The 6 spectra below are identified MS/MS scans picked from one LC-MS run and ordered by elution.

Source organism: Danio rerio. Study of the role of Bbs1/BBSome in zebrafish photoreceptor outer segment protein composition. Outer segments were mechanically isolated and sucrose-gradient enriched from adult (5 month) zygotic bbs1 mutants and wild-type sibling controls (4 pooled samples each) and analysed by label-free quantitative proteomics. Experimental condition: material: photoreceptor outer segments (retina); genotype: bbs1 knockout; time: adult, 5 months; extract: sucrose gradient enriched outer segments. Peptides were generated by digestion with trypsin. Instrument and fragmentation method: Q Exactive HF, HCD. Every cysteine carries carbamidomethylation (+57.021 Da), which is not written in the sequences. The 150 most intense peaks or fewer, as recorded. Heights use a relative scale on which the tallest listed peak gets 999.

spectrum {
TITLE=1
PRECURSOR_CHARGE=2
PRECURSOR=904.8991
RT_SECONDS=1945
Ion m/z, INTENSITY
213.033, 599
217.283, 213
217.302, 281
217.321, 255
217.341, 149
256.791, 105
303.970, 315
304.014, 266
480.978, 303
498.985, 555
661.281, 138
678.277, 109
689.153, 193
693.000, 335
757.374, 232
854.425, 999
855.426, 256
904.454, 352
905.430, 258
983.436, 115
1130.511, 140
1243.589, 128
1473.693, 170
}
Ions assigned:
854.425: y8
855.426: y8 M+1
757.374: y7
1473.693: y13
1130.511: y10
661.281: b6-H2O
1243.589: y11
Best candidate: M[+15.9949]TSETLM[+15.9949]EPPPETADK
Confidence: probable
Precursor error: -1.1 ppm; Intensity explained: 32%; Cleavages seen: 5 of 15; Measured neutral mass: 1807.784 Da

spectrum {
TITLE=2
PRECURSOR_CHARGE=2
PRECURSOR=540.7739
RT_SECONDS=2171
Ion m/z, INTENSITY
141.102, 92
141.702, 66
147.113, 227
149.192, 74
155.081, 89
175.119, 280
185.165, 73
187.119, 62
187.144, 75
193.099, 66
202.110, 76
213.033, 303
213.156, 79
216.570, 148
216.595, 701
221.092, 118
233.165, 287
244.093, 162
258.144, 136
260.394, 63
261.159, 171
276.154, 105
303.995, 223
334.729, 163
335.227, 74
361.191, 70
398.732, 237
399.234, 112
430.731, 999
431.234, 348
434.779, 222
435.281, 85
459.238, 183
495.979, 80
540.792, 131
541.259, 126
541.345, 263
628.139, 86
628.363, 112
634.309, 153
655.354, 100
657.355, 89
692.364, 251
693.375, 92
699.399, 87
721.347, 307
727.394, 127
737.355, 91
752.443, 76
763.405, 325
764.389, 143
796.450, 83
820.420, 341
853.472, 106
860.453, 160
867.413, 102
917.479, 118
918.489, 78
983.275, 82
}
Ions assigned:
430.731: y8++
431.234: y8++ M+1
763.405: y7
692.364: y6
398.732: y8-CH4SO++
147.113: y1
459.238: y9++
860.453: y8
258.144: y2-H2O
917.479: y9
221.092: b2
399.234: y8-CH4SO++ M+1
628.363: y6-CH4SO
853.472: y9-CH4SO
276.154: y2
699.399: y7-CH4SO
796.450: y8-CH4SO
918.489: y9 M+1
193.099: a2
Best candidate: YGPAGM[+15.9949]LVEK
Confidence: secure
Precursor error: +1.0 ppm; Intensity explained: 39%; Cleavages seen: 6 of 9; Measured neutral mass: 1079.533 Da

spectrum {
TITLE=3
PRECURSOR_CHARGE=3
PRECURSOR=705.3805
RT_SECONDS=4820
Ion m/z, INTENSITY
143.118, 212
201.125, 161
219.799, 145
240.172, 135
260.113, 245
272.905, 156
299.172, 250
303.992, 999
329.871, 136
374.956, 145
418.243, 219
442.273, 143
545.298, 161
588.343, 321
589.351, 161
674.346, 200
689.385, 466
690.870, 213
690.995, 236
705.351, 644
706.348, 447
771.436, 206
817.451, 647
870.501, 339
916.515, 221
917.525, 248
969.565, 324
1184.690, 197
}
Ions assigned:
817.451: y8
689.385: y7
588.343: y6
299.172: b3
917.525: y9 M+1
916.515: y9
418.243: y4
143.118: a2
674.346: b6
545.298: b5
589.351: y6 M+1
Best candidate: AVQFVEEQPGLVQTGLGSVR
Confidence: probable
Precursor error: +1.4 ppm; Intensity explained: 39%; Cleavages seen: 8 of 19; Measured neutral mass: 2113.120 Da

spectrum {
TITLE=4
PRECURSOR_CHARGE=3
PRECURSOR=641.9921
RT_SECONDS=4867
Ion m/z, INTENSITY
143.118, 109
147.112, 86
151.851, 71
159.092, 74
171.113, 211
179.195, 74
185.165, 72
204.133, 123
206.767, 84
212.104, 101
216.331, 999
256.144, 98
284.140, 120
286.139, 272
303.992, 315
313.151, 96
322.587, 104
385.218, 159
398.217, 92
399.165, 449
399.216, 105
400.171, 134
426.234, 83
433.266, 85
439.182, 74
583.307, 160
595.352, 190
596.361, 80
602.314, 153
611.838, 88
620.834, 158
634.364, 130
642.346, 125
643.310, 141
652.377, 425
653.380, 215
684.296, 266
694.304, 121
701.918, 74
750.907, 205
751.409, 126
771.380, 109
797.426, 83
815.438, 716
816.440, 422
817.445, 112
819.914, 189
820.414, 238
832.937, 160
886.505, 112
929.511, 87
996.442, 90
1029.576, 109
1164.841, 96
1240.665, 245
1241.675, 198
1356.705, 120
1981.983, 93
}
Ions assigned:
815.438: y7
399.165: int(DPW)
652.377: y6
816.440: y7 M+1
286.139: b3
684.296: b6
1240.665: y11
820.414: y14++ M+1
653.380: y6 M+1
171.113: b2
1241.675: y11 M+1
595.352: y5
819.914: y14++
385.218: y3
620.834: y11++
400.171: int(DPW) M+1
634.364: y6-H2O
284.140: int(PW)
817.445: y7 M+2
771.380: y13++
1029.576: y9
143.118: a2
399.216: y7-H2O++
212.104: int(PN)
256.144: int(PW-CO)
313.151: int(PNT)
996.442: b9
611.838: y11-H2O++
147.112: y1
426.234: int(PNTL)
797.426: y7-H2O
596.361: y5 M+1
159.092: W immonium
Best candidate: IGDPWDPNTLYGPLHTK
Confidence: secure
Precursor error: +0.9 ppm; Intensity explained: 61%; Cleavages seen: 11 of 16; Measured neutral mass: 1922.954 Da

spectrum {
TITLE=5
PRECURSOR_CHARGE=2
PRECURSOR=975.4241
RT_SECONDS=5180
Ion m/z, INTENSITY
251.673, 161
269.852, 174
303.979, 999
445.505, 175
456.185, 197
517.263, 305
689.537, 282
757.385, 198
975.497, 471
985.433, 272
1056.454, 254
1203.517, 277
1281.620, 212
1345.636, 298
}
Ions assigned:
517.263: y5
1345.636: y13
1203.517: y11
985.433: y9
1056.454: y10
1281.620: y13-CH4SO
456.185: b4-H2O
Best candidate: ETGWMAAFAGTYM[+15.9949]PSGEK
Confidence: probable
Precursor error: +0.1 ppm; Intensity explained: 42%; Cleavages seen: 5 of 17; Measured neutral mass: 1948.834 Da

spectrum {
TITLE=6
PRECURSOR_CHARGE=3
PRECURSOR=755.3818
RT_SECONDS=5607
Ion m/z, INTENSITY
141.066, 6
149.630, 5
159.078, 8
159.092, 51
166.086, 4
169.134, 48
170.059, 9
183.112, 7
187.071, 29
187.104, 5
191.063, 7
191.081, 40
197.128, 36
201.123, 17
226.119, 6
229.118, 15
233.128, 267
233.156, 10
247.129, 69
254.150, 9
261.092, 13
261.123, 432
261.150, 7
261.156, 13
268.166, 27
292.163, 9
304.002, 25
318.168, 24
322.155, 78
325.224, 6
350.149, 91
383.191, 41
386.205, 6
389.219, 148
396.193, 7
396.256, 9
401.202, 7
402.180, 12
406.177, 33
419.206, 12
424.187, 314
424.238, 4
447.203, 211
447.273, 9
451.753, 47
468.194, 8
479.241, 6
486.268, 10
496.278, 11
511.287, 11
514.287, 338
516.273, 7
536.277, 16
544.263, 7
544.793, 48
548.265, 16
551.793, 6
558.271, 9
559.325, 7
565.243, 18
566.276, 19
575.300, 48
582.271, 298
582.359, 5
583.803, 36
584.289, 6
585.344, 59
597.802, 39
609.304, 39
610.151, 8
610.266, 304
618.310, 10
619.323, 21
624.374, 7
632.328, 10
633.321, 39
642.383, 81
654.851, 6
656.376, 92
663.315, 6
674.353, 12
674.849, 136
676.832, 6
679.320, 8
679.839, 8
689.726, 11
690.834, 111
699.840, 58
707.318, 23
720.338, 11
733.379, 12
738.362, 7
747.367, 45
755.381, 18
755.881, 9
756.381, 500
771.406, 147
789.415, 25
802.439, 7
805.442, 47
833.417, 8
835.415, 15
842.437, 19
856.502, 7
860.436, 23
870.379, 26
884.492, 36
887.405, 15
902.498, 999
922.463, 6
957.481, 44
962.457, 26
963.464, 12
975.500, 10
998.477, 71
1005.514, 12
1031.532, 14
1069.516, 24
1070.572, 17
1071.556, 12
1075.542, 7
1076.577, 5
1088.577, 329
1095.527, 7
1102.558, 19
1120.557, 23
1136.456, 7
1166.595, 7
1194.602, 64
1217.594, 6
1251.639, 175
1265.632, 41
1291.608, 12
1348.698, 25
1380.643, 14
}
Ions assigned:
962.457: b8
860.436: y7
842.437: y7-H2O
1102.558: y9
755.381: prec+++
1291.608: b11
963.464: b8 M+1
720.338: b6
632.328: y5
833.417: b7
1075.542: b9
551.793: y9++
663.315: b5
Best candidate: RFEETGLELSELIDEENLK
Confidence: probable
Precursor error: +0.7 ppm; Intensity explained: 2%; Cleavages seen: 9 of 18; Measured neutral mass: 2263.124 Da